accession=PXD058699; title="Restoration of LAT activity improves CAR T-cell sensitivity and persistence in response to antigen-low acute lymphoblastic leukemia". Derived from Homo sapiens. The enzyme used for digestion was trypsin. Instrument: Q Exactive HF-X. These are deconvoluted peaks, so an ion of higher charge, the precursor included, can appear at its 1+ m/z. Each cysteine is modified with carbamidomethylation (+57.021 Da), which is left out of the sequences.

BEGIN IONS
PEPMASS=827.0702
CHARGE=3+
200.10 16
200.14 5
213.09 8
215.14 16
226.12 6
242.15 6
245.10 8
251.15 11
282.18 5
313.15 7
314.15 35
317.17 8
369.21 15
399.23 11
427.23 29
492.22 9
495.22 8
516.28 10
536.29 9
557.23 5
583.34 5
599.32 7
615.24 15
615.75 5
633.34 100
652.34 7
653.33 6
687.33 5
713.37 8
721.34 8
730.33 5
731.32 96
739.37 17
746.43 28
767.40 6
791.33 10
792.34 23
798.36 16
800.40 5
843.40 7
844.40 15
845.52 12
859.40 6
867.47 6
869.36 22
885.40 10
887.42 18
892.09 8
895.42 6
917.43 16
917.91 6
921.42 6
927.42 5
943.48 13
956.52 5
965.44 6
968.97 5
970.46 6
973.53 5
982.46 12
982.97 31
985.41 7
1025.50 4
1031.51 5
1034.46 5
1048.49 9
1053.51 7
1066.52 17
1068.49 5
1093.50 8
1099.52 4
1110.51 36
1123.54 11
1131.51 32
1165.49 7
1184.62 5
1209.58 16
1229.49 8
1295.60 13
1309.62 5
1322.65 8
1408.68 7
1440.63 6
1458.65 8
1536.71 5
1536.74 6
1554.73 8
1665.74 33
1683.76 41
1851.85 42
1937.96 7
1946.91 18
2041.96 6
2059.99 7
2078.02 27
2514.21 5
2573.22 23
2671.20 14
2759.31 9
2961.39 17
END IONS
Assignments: 282.18 y2 +TR[Label:13C(6)] | 731.32 y6 | 844.40 y7 +I | 943.48 y8 +V | 1184.62 y10 +LQ | 200.10 b2 +AQ | 314.15 b3 +N | 427.23 b4 +L | 652.34 b6 +PQ | 739.37 b7 +S | 1295.60 b12 | 1408.68 b13 +L | 1536.74 b14 +Q | 536.29 y5-H3PO4 | 633.34 y6-H3PO4 | 317.17 y6-H3PO4²⁺ | 746.43 y7-H3PO4 | 1053.51 y9-H2O | 399.23 a4 | 313.15 int PQS
Candidate sequences:
* AQNLPQSPENTDLQVIPGS[Phospho]QTR[Label:13C(6)]	likely
* AQNLPQSPENTDLQVIPGSQT[Phospho]R[Label:13C(6)]	unlikely
The fragments leave the site open.
Protein match: Metal transporter CNNM3 (CNNM3, Q8NE01)
Location: 655-676
Neutral mass: 2478.189 Da